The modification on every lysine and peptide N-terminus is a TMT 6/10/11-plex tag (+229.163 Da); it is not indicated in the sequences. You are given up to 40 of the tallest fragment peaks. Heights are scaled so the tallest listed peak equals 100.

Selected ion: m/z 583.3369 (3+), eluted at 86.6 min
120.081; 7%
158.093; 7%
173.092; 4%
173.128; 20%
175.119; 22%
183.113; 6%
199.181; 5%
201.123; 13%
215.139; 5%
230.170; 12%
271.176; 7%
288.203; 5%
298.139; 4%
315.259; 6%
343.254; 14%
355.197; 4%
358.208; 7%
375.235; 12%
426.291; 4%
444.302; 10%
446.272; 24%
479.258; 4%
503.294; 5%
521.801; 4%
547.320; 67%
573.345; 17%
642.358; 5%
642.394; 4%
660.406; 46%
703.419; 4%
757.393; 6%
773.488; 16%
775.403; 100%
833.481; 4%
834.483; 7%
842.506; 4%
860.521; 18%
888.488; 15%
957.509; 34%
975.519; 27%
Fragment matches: 175.12 y1+ +R, 288.20 y2+ +I, 375.24 y3+ +S, 446.27 y4+ +A, 547.32 y5+ +T, 660.41 y6+ +L, 773.49 y7+ +L, 860.52 y8+ +S, 343.25 b1+ +I, 444.30 b2+ +T, 573.35 b3+ +E, 775.40 b5+ +SD, 888.49 b6+ +L, 975.52 b7+ +S, 158.09 y1-NH3+, 271.18 y2-NH3+, 358.21 y3-NH3+, 642.39 y6-H2O+, 842.51 y8-H2O+, 426.29 b2-H2O+, 757.39 b5-H2O+, 957.51 b7-H2O+, 315.26 a1+, 173.09 internal-TA, 173.13 internal-LS-CO, 183.11 internal-LS-H2O, 201.12 internal-LS, 215.14 internal-LT, 230.17 cleaved tag
Assignment: ITESDLSLLTASIR, 0.99
Monoisotopic mass: 1746.9930 Da | Precursor mass error: -2.4 ppm | Backbone bonds with an ion: 12 of 13 | Organism: Equus caballus | Order taken from the database: S4-D5

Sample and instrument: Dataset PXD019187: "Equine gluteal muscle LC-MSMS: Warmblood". The sample was taken from Equus caballus. Sample conditions: strain: Warmblood; material: gluteus medius muscle; mixed groups: myofibrillar myopathy and control horses in one TMT10 set; extract: RIPA buffer protein extract, tryptic peptides. The digest was prepared with trypsin. Acquisition was done on Q Exactive HF.